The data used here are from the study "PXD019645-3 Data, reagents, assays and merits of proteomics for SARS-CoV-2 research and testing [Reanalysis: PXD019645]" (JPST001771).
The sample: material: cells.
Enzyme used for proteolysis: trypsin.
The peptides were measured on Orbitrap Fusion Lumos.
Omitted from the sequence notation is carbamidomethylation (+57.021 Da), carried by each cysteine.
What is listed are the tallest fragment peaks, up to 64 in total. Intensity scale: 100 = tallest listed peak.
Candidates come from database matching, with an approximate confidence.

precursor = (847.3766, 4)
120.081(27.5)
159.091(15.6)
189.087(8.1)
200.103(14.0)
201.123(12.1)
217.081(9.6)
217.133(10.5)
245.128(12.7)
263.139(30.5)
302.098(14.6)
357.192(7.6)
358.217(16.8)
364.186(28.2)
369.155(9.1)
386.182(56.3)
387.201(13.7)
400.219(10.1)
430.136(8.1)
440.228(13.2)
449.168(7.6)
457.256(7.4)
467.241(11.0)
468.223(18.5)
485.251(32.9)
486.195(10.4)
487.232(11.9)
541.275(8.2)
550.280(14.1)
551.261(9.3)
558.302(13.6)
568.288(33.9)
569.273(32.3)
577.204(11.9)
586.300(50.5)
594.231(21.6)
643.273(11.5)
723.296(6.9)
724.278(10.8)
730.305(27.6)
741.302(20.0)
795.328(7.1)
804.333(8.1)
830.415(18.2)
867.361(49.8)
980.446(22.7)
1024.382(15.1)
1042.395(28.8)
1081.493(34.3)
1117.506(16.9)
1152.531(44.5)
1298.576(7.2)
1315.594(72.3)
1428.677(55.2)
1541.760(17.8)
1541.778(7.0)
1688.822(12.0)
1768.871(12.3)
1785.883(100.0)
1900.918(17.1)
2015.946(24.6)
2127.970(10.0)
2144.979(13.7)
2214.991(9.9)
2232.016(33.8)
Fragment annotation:
| m/z | ion |
|---|---|
| 643.27 | y(5) |
| 730.31 | y(6) |
| 867.36 | y(7) |
| 980.45 | y(8) |
| 1081.49 | y(9) |
| 1152.53 | y(10) |
| 1315.59 | y(11) |
| 1428.68 | y(12) |
| 1541.76 | y(13) |
| 1688.82 | y(14) |
| 1785.88 | y(15) |
| 1900.92 | y(16) |
| 2015.95 | y(17) |
| 2144.98 | y(18) |
| 2232.02 | y(19) |
| 200.10 | b(2) |
| 594.23 | b(5) |
| 741.30 | b(6) |
| 1042.40 | b(9) |
| 1298.58 | y(11)-17 |
| 1768.87 | y(15)-17 |
| 2127.97 | y(18)-17 |
| 2214.99 | y(19)-17 |
| 430.14 | b(4)-17 |
| 577.20 | b(5)-17 |
| 723.30 | b(6)-18 |
| 724.28 | b(6)-17 |
| 1024.38 | b(9)-18 |
| 189.09 | int SE-28 |
| 201.12 | int IS |
| 217.08 | int SE |
| 217.13 | int PF-28 |
| 245.13 | int PF |
| 302.10 | int ADD |
| 449.17 | int FADD |
| 120.08 | Imm-F |
Best hit: QASCFFADDISEDDPFLLYATLHSGNHCR, probability 99%
Modified residues: only the fixed ones
Precursor error: +0.1 ppm
Explained intensity: 61%
Bond coverage: 19 of 28
Observed mass: 3385.477 Da